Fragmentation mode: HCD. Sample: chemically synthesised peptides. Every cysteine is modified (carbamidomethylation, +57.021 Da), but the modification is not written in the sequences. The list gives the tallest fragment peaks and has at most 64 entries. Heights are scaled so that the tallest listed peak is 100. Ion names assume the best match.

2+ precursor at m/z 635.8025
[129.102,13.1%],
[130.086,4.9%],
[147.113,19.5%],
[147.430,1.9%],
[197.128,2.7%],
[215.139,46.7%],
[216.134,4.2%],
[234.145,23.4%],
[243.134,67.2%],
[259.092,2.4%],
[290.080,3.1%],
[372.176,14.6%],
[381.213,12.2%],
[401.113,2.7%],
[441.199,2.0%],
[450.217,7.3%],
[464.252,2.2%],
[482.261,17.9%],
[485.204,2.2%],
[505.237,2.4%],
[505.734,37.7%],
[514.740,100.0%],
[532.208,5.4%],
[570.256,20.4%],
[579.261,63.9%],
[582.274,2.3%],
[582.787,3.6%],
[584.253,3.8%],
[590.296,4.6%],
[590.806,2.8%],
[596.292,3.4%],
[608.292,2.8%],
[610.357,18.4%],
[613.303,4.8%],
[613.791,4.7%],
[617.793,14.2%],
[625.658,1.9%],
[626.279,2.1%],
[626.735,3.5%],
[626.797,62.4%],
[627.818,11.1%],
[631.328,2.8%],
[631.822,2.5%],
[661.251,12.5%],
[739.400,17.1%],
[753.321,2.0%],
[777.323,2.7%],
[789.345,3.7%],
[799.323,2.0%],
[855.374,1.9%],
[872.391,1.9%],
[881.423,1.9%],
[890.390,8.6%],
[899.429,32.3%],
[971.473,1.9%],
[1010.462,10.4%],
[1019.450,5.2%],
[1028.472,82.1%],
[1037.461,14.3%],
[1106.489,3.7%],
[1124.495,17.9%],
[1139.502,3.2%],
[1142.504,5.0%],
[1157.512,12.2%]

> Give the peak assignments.
y1 (147.113); y2 (234.145); y3 (381.213); y4 (482.261); y5 (610.357); y6 (739.400); y7 (899.429); y7++ (450.217); y8 (1028.472); y8++ (514.740); y9 (1157.512); y9++ (579.261); b2 (243.134); b3 (372.176); b4 (532.208); b5 (661.251); b6 (789.345); b7 (890.390); b8 (1037.461); b9 (1124.495); y1-H2O (129.102); y1-NH3 (130.086); y2-H2O (216.134); y4-H2O (464.252); y7-H2O (881.423); y8-H2O (1010.462); y8-H2O++ (505.734); y9-H2O (1139.502); y9-H2O++ (570.256); b7-H2O (872.391); b8-H2O (1019.450); b9-H2O (1106.489); a2 (215.139); parent-H2O++ (626.797); internal-EE (259.092); internal-EC (290.080)

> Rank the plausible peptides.
LEECEKTFSK
Conf.: near certain, 99%

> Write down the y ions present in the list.
y1, y2, y3, y4, y5, y6, y7, y8 and y9.